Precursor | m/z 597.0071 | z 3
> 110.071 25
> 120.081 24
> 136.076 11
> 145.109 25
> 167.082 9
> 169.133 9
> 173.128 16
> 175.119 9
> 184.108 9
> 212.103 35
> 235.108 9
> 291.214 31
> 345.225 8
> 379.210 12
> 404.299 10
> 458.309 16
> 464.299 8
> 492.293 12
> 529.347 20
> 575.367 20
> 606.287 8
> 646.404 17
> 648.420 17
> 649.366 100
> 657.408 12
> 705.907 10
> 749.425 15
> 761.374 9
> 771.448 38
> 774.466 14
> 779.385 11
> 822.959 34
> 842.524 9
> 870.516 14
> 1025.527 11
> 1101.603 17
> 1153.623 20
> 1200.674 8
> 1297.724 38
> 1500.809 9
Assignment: [+144.1021]-FSIPVALQLESFK[+144.1021], carrying a sodium ion in place of a proton (+21.982 Da) at an undetermined site
Match probability: 0.90
Source protein: Serine (or cysteine) peptidase inhibitor, clade A (alpha-1 antiproteinase, antitrypsin), member 16 (Serpina16, D3Z660); Residues: 307-319; Species: Mus musculus; Observed mass: 1787.999 Da
Peak assignments: immonium F 120.081 | cleaved tag 145.109 | y(1) 291.214 | b(2) 379.210 | a(3) 464.299 | b(3) 492.293 | y(10)^2 649.366 | y(11)^2 705.907 | y(12)^2 749.425 | y(8) 1101.603 | y(9) 1200.674 | y(10) 1297.724

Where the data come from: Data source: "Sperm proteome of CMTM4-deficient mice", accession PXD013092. Sample organism: Mus musculus. Sample conditions: material: sperm; itraq mix: Cmtm4 knockout and wild type. Digestion protease: trypsin. Mass spectrometer used: Q Exactive.